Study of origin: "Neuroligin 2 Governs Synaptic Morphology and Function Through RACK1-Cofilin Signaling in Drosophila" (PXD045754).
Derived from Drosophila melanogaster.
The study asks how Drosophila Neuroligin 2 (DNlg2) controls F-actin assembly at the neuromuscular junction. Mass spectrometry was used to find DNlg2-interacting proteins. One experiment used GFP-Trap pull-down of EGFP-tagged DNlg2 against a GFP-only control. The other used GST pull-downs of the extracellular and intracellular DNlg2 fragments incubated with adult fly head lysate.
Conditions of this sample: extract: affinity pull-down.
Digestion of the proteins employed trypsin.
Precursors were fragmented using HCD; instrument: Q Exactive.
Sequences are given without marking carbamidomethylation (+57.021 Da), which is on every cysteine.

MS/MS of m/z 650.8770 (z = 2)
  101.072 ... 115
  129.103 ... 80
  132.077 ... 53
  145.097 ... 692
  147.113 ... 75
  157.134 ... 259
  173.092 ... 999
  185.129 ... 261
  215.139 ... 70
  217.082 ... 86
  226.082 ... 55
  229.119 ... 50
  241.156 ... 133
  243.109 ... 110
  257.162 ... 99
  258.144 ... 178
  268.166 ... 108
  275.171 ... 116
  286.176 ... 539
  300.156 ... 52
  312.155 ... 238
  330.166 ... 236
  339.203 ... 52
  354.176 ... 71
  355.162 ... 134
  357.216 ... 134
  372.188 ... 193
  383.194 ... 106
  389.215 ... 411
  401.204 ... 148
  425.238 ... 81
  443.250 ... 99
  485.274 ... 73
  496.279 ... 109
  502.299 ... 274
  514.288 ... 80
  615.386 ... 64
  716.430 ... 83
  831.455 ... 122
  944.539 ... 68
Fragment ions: y1 +K (147.11) | y2 +Q (275.17) | y3 +N (389.22) | y4 +I (502.30) | y5 +I (615.39) | y6 +T (716.43) | y7 +D (831.46) | y8 +I (944.54) | b2 +TA (173.09) | b3 +L (286.18) | b4 +A (357.22) | y1-H2O (129.10) | y2-H2O (257.16) | y2-NH3 (258.14) | y3-NH3 (372.19) | y4-NH3 (485.27) | b3-H2O (268.17) | b4-H2O (339.20) | a2 (145.10) | internal-AL-CO (157.13) | internal-AL (185.13) | internal-TI (215.14) | internal-DT (217.08) | internal-ID (229.12) | internal-NQ (243.11) | internal-AID (300.16) | internal-IDT-H2O (312.16) | internal-IDT (330.17) | internal-AIDT (401.20) | internal-IDTI (443.25) | Imm-Q (101.07)
Sequence: TALAIDTIINQK
Estimated confidence: confident
Elemental formula: C57H101N15O19
Monoisotopic mass: 1299.7398 Da
Precursor error: -0.3 ppm
Cleavages seen: 10 of 11
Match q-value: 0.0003
From protein: ATP synthase subunit alpha, mitochondrial (blw, P35381)
Protein positions: 218-229
Precursor neutral mass: 1299.739 Da
Order not shown by the fragments: T1-A2